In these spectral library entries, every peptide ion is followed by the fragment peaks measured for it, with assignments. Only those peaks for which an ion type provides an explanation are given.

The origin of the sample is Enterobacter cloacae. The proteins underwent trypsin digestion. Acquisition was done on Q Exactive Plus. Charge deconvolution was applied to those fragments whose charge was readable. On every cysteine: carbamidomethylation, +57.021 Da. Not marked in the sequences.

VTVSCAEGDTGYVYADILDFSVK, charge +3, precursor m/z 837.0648
mz[1170.607]=100.0 = y10
mz[1007.543]=72.7 = y9
mz[936.506]=64.3 = y8
mz[708.394]=42.1 = y6
mz[1059.442]=31.8 = b11-H2O
mz[1077.452]=31.5 = b11
mz[595.311]=29.1 = y5
mz[480.283]=25.2 = y4
mz[1269.676]=24.6 = y11
mz[821.479]=24.6 = y7
mz[1240.519]=21.6 = b12
mz[350.135]=19.4 = int(YAD)
mz[1222.507]=15.6 = b12-H2O
mz[333.214]=15.0 = y3
mz[1339.588]=12.1 = b13
mz[235.144]=10.0 = int(YV-CO)
mz[207.113]=9.3 = int(YA-CO)
mz[201.124]=9.1 = b2
mz[235.109]=7.9 = int(YA)
mz[282.182]=7.8 = b3-H2O
mz[747.335]=7.4 = b7
mz[1321.575]=7.0 = b13-H2O
mz[263.140]=6.8 = int(YV)
mz[729.324]=5.9 = b7-H2O
mz[1020.435]=5.0 = b10
mz[463.219]=4.9 = int(YADI)
mz[600.283]=4.7 = b6-H2O
mz[173.129]=4.4 = a2
mz[183.113]=4.2 = b2-H2O
mz[449.206]=3.7 = int(VYAD)
mz[246.181]=3.4 = y2
mz[300.156]=3.2 = int(ADI)
mz[618.291]=3.2 = b6
mz[457.231]=3.1 = int(DILD)
mz[229.118]=3.0 = int(DI)
mz[342.204]=2.6 = int(DIL)
mz[322.140]=2.5 = int(TGY)
mz[387.225]=2.4 = b4
mz[193.097]=2.2 = int(GY-CO)
mz[319.108]=2.2 = int(SCA)
mz[1489.768]=2.1 = y13
mz[804.360]=2.1 = b8
mz[248.070]=2.0 = int(SC)
mz[361.118]=1.8 = int(CAE)
mz[1152.593]=1.8 = y10-H2O
mz[462.273]=1.7 = y4-H2O
mz[1432.750]=1.6 = y12
mz[320.161]=1.6 = int(GYV)
mz[376.188]=1.5 = int(LDF)
mz[221.092]=1.5 = int(GY)
mz[786.350]=1.5 = b8-H2O
Match confidence: 0.99

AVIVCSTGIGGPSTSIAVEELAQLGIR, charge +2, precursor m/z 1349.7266
mz[1797.970]=100.0 = y18
mz[1683.927]=33.1 = y16
mz[1740.948]=31.9 = y17
mz[1198.679]=18.0 = y11
mz[1028.574]=13.1 = y9
mz[284.197]=13.0 = b3
mz[1398.794]=11.9 = y13
mz[2156.148]=11.6 = y22
mz[2316.175]=10.9 = y23
mz[1911.054]=10.2 = y19
mz[345.225]=9.9 = y3
mz[1968.087]=9.3 = y20
mz[788.397]=8.5 = b8
mz[1127.642]=8.3 = y10
mz[657.405]=7.7 = y6
mz[1499.839]=6.7 = y14
mz[899.534]=6.4 = y8
mz[586.369]=6.2 = y5
mz[383.266]=6.1 = b4
mz[458.309]=5.7 = y4
mz[901.480]=5.5 = b9
mz[1311.764]=5.2 = y12
mz[2069.136]=4.1 = y21
mz[543.299]=3.6 = b5
mz[770.493]=2.9 = y7
mz[1779.953]=2.8 = y18-H2O
mz[1586.874]=2.4 = y15
mz[770.387]=2.2 = b8-H2O
mz[958.502]=2.0 = b10
mz[940.494]=1.9 = b10-H2O
mz[373.190]=1.9 = int(IVC)
mz[1015.522]=1.9 = b11
mz[713.368]=1.9 = b7-H2O
mz[883.473]=1.8 = b9-H2O
mz[873.488]=1.8 = a9
mz[355.271]=1.7 = a4
mz[731.375]=1.7 = b7
mz[630.331]=1.6 = b6
mz[260.106]=1.6 = int(VC)
mz[2298.160]=1.3 = y23-H2O
mz[760.402]=1.0 = a8
Match confidence: 0.99